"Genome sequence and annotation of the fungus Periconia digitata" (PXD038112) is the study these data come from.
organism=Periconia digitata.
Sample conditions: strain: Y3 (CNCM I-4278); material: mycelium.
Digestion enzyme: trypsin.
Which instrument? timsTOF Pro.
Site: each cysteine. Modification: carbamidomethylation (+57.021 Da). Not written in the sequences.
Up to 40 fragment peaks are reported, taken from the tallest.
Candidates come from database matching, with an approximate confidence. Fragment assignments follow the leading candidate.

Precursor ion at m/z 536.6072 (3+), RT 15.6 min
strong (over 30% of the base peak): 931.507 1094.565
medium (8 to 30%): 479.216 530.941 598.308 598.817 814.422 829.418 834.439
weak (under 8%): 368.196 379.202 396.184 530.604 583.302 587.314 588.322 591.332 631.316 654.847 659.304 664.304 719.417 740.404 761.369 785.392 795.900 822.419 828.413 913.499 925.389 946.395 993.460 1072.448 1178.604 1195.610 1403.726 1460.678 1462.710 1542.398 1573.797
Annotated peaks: 591.332 = y5+, 719.417 = y6+, 834.439 = y7+, 931.507 = y8+, 1094.565 = y9+, 1195.610 = y10+, 598.308 = y10++, 654.847 = y11++, 913.499 = y8-H2O+, 1178.604 = y10-NH3+, 1462.710 = y13-NH3+, 396.184 = b4-NH3+, 659.304 = b6-H2O+, 530.604 = precursor-H2O+++, 530.941 = precursor-NH3+++, 583.302 = internal PDKIE
Candidates, best first: {"QGNLTYPDKIETTK": 0.90}
Theoretical neutral mass: 1606.8203 Da
Mass error: -12.7 ppm
Explained intensity: 61%
Order not shown by the fragments: Q1-N3, I10-K14